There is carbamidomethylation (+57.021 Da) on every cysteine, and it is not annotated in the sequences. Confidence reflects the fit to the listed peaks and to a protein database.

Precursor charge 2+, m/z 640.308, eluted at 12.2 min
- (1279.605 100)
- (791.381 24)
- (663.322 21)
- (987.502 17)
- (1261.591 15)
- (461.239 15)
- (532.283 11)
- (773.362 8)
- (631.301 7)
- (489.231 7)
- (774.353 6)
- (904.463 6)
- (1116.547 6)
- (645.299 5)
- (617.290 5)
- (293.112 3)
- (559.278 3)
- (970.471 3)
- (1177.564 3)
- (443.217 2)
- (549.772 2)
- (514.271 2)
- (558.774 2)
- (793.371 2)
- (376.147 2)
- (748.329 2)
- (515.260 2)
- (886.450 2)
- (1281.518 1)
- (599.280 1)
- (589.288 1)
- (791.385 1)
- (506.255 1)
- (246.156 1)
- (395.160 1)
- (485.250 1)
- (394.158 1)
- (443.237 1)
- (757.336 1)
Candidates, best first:
  YET[-18.0106]IQMANTAR, 0.85
Matched intensity: 88% | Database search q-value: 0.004 | Stretches of unproven order: N8-T9, A10-R11
Fragment assignments: y2 at 246.156 | b2 at 293.112 | b3 at 376.147 | y4-H2O at 443.237 | y4 at 461.239 | y9-H2O(2+) at 485.250 | b4 at 489.231 | y5-H2O at 514.271 | y5-NH3 at 515.260 | y5 at 532.283 | y10-H2O(2+) at 549.772 | y10(2+) at 558.774 | y10(2+)+i at 559.278 | b5-H2O at 599.280 | b5 at 617.290 | p-H2O(2+) at 631.301 | y6 at 663.322 | b6 at 748.329 | y7-H2O at 773.362 | y7-NH3 at 774.353 | y7 at 791.381 | y8-H2O at 886.450 | y8 at 904.463 | y9-NH3 at 970.471 | y9 at 987.502 | y10 at 1116.547 | p at 1279.605

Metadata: Derived from Akkermansia muciniphila ATCC BAA-835. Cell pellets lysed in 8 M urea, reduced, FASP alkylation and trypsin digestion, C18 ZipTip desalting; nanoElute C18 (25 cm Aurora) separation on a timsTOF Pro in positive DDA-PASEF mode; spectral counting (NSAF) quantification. Conditions of this sample: strain: ATCC BAA-835; treatment: monoculture; medium: BHI base medium; material: cell pellet; time: 24 h. Protease for the digest: trypsin. Recorded on timsTOF Pro.